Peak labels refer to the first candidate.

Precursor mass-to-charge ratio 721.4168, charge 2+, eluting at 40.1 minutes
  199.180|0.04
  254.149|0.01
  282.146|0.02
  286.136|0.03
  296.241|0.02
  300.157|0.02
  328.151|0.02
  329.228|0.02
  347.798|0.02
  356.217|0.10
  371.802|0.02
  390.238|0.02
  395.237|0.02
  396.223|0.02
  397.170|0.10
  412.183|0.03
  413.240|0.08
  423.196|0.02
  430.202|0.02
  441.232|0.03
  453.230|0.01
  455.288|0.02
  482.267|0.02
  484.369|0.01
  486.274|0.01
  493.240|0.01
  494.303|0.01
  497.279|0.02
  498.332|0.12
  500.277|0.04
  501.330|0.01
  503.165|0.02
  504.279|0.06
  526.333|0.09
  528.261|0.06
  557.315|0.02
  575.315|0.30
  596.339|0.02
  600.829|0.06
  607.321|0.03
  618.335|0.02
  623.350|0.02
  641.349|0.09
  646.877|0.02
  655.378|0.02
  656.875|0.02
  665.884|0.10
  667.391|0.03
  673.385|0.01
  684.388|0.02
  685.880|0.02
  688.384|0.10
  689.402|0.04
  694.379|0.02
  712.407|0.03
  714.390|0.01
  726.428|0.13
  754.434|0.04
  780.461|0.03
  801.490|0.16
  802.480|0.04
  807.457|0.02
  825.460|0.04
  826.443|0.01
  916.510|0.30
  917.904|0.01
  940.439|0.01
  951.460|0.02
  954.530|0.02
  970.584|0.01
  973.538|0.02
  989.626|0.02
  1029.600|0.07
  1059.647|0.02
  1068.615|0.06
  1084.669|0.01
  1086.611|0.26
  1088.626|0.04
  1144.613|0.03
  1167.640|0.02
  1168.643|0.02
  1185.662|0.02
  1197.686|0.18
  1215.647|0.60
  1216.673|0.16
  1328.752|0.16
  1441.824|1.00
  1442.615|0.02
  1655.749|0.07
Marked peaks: 390.24 is y3+ +DKK | 504.28 is y4+ +N | 575.32 is y5+ +A | 801.49 is y7+ +LL | 916.51 is y8+ +D | 1029.60 is y9+ +I | 1086.61 is y10+ +G | 1215.65 is y11+ +E | 1328.75 is y12+ +L | 356.22 is b3+ +LLE | 413.24 is b4+ +G | 526.33 is b5+ +I | 641.35 is b6+ +D | 754.43 is b7+ +L | 1167.64 is b11+ | 486.27 is y4-H2O+ | 557.32 is y5-H2O+ | 1068.62 is y10-H2O+ | 623.35 is b6-H2O+ | 199.18 is a2+ | 498.33 is a5+ | 712.41 is prec-H2O++ | 1441.82 is prec+ | 282.15 is LEG-H2O internal | 300.16 is LEG internal | 455.29 is IDLL internal | 1168.64 is b11+ isotope
Top hit: LLEGIDLLANDKK
Estimated confidence: 0.99
PTMs: none
Formula: C64H112N16O21
Calculated monoisotopic mass: 1440.8188 Da
Backbone bonds with an ion: 11 of 12
Species: Flavobacterium johnsoniae
Measured neutral mass: 1440.819 Da
Order not fixed by the main ion series: none

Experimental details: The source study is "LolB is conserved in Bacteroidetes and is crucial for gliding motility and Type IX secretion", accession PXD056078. The sample was sourced from Flavobacterium johnsoniae. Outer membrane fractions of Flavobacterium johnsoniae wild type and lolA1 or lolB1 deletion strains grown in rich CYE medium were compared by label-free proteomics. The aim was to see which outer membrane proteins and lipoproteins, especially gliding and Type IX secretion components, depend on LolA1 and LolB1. Digestion: trypsin. Source instrument: timsTOF Pro.